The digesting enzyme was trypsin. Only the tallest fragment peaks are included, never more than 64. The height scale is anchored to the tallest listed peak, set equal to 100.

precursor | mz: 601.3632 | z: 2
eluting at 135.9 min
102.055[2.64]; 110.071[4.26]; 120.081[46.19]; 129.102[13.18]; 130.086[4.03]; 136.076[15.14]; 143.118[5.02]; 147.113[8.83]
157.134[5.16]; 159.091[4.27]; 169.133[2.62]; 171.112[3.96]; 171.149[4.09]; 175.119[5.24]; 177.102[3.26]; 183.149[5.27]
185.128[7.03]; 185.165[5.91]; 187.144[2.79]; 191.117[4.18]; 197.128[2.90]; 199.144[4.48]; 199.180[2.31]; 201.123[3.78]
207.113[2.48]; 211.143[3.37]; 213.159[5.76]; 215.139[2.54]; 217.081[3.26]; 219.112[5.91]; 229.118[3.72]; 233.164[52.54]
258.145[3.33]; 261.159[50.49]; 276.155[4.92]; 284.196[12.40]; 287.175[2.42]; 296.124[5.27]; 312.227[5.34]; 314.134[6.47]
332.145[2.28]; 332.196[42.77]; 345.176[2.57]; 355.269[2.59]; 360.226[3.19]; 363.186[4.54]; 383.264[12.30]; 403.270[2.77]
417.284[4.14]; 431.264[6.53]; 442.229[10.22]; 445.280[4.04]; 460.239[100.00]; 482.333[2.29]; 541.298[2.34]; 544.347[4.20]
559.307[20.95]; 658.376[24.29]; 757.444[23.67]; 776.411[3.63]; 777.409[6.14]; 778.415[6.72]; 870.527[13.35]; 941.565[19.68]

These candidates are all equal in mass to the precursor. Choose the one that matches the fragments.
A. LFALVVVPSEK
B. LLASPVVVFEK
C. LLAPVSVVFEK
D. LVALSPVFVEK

A, peptide LFALVVVPSEK. Totals of matched b and y ions: 13 for A, 2 for B, 2 for C and 4 for D.

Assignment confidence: very high, 99%
Interpreted peaks: immonium E at 102.055, immonium F at 120.081, y1-18 at 129.102, y1-17 at 130.086, y1 at 147.113, int(AL-28) at 157.134, int(VP-28) at 169.133, int(VV-28) at 171.149, int(AL) at 185.128, int(LV-28) at 185.165, int(FA-28) at 191.117, int(VP) at 197.128, int(VV) at 199.144, int(LV) at 213.159, int(SE) at 217.081, int(FA) at 219.112, a2 at 233.164, y2-18 at 258.145, b2 at 261.159, y2 at 276.155, int(ALV) at 284.196, int(PSE-18) at 296.124, int(LVV) at 312.227, int(PSE) at 314.134, b3 at 332.196, y3-18 at 345.176, y3 at 363.186, int(ALVV) at 383.264, a4 at 417.284, int(FALV) at 431.264, y4-18 at 442.229, b4 at 445.280, y4 at 460.239, y5-18 at 541.298, b5 at 544.347, y5 at 559.307, y6 at 658.376, y7 at 757.444, y8 at 870.527, y9 at 941.565